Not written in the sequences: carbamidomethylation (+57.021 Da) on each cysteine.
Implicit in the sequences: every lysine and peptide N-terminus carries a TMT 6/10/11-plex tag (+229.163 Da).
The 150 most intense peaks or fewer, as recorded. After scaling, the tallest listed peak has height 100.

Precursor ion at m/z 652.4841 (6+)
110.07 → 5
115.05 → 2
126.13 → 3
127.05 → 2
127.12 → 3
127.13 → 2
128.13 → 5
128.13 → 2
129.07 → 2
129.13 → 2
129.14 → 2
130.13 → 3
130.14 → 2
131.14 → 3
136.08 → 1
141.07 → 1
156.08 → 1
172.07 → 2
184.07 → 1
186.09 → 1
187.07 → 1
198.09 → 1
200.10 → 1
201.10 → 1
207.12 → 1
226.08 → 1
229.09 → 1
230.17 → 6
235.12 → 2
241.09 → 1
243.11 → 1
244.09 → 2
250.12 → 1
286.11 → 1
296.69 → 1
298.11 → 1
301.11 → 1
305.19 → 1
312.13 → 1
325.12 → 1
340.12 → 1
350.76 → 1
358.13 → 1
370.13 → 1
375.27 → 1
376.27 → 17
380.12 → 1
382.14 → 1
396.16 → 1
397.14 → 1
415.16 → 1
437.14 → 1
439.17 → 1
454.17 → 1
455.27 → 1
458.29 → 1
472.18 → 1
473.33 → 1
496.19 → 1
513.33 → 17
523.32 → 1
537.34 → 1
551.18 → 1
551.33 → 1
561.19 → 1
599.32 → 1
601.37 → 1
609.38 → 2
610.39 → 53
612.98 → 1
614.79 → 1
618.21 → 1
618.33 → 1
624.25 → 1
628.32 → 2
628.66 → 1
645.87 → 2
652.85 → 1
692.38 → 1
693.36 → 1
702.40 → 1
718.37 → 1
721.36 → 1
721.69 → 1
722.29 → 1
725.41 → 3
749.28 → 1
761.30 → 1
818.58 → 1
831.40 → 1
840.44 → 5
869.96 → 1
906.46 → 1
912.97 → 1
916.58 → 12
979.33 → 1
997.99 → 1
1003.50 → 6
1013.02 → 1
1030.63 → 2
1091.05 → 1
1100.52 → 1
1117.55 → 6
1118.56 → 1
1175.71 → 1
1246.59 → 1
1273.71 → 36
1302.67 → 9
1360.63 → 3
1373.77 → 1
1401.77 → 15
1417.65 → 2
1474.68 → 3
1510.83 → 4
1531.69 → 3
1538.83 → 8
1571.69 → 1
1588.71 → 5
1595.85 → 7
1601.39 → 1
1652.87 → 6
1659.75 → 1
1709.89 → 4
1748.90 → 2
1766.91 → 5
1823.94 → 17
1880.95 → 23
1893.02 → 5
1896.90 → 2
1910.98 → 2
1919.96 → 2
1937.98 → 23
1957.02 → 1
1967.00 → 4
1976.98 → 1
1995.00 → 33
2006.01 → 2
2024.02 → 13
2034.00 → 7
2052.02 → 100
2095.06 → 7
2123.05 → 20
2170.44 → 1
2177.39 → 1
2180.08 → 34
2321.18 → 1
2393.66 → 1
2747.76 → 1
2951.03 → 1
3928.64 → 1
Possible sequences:
1. LKTDNAGDQHGGGGGGGGGAGAAGGGGGGENYDDPHK 99%
Molecular formula: C152[13C]12H252N49[15N]3O59
Share of listed intensity explained: 89%
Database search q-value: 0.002
Protein: Heterogeneous nuclear ribonucleoprotein L (HNRNPL, P14866)
Residues: 61-97
Neutral mass: 3908.861 Da
Stretches of unproven order: L1-K2, T3-D4, G7-D8
Peak annotations: 110.07 = imm. H, 115.05 = internal GG, 126.13 = reporter ion, 127.12 = reporter ion, 127.13 = reporter ion, 128.13 = reporter ion, 128.13 = reporter ion, 129.07 = internal AG, 129.13 = reporter ion, 129.14 = reporter ion, 130.13 = reporter ion, 130.14 = reporter ion, 131.14 = reporter ion, 136.08 = imm. Y, 172.07 = internal GGG, 186.09 = internal NA, 187.07 = internal GE, 200.10 = internal AGA, 207.12 = internal PH-CO, 229.09 = internal GGGG, 230.17 = intact tag, 235.12 = internal PH, 243.11 = internal NAG, 244.09 = internal DQ, 301.11 = internal DNA, 350.76 = b2²⁺, 358.13 = internal DNAG, 376.27 = y1, 513.33 = y2, 551.33 = b6²⁺, 610.39 = y3, 614.79 = y8-H2O²⁺, 692.38 = b9-H2O²⁺, 725.41 = y4, 840.44 = y5, 916.58 = b4, 997.99 = b18²⁺, 1003.50 = y6, 1030.63 = b5, 1100.52 = y7-NH3, 1117.55 = y7, 1246.59 = y8, 1273.71 = b8, 1360.63 = y10, 1373.77 = a9, 1401.77 = b9, 1417.65 = y11, 1474.68 = y12, 1510.83 = a10, 1531.69 = y13, 1538.83 = b10, 1571.69 = y14-NH3, 1588.71 = y14, 1595.85 = b11, 1652.87 = b12, 1659.75 = y15, 1709.89 = b13, 1748.90 = b14-H2O, 1766.91 = b14, 1823.94 = b15, 1880.95 = b16, 1919.96 = b17-H2O, 1937.98 = b17, 1967.00 = a18, 1976.98 = b18-H2O, 1995.00 = b18, 2024.02 = a19, 2034.00 = b19-H2O, 2052.02 = b19, 2095.06 = a20, 2123.05 = b20, 2180.08 = b21

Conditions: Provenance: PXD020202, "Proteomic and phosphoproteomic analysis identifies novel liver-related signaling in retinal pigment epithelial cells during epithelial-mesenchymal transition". Organism: Homo sapiens. Recorded for this sample: strain: hiPSC-derived retinal pigment epithelium (from IMR-90 fibroblast iPSCs); material: cells. Protease used: trypsin. Data acquired on Q Exactive. Fragment m/z values are singly charged equivalents where a charge could be assigned, and as recorded otherwise.